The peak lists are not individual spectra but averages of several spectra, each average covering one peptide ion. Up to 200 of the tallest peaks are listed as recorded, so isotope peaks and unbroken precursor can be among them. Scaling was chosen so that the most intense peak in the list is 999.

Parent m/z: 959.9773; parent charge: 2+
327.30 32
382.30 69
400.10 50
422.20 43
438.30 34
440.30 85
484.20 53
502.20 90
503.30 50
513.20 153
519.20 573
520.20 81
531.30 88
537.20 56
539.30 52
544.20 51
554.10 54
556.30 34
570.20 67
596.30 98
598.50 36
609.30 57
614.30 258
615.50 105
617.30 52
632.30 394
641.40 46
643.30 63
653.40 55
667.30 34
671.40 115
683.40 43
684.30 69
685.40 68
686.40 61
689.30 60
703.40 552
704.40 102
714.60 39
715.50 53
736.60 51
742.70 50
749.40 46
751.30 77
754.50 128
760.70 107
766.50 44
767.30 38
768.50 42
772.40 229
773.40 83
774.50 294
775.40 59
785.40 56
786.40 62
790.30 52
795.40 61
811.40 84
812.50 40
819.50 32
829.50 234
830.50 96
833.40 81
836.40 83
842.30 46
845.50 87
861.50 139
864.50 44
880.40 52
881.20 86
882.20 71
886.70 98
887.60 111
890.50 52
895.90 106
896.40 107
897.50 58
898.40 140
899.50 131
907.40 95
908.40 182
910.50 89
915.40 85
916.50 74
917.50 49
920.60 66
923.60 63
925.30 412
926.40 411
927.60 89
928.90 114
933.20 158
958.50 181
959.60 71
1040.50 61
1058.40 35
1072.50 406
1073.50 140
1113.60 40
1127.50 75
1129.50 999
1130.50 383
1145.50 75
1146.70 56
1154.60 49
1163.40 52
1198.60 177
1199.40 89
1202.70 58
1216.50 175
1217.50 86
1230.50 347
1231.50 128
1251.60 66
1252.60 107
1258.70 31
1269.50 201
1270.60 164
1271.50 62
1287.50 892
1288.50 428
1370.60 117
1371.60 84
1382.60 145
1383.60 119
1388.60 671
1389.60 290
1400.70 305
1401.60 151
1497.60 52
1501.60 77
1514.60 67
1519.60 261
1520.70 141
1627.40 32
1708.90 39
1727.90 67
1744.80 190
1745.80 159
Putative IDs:
1. GATGLMTGTGNPSAAINMVR, 90%
2. GATGLMTGTGPNSAAINMVR, 5%
Molecular formula: C78H135N25O27S2; Calculated mass: 1917.9401 Da; Protein: Hydroxamate siderophore receptor FhuE (fhuE, P16869); Position in protein: 163-182; Species: Escherichia coli
Identified fragments for the first candidate: y11+ (1129.50), y13+ or b15+ (1287.50), y14+ (1388.60), y4+ (519.20), y6+ (703.40), y10+ (1072.50), y5+ or b7+ (632.30), y11+ isotope (1130.50), y12+ (1230.50), b16+ (1400.70), y7+ (774.50), y14+ isotope (1389.60), y15+ (1519.60), y5-H2O+ or b7-H2O+ (614.30), b9-H2O+ (772.40), b15-H2O+ (1269.50), b19+ (1744.80), b14+ (1216.50), b19+ isotope (1745.80), b6-H2O+ (513.20), b16+ isotope (1401.60), b16-H2O+ (1382.60), y15+ isotope (1520.70), y10+ isotope (1073.50), y8+ (861.50), y12+ isotope (1231.50), y14-H2O+ (1370.60), y18++ (895.90), y6+ isotope (704.40), y4-NH3+ (502.20), b6+ (531.30), y17++ (845.50), b14+ isotope (1217.50), b9-H2O+ isotope (773.40), y4+ isotope (520.20), y15-H2O+ (1501.60), b13-H2O+ (1127.50), b13+ (1145.50), b5-H2O+ (382.30), b17+ (1514.60), b12-H2O+ (1040.50), b8+ (689.30), y7+ isotope (775.40), b13+ isotope (1146.70), b17-NH3+ (1497.60), b9+ (790.30), b5+ (400.10), b12+ (1058.40)

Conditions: Derived from Escherichia coli. The peptide ions were fragmented by CID. Fragment m/z values are accurate only to about 0.5.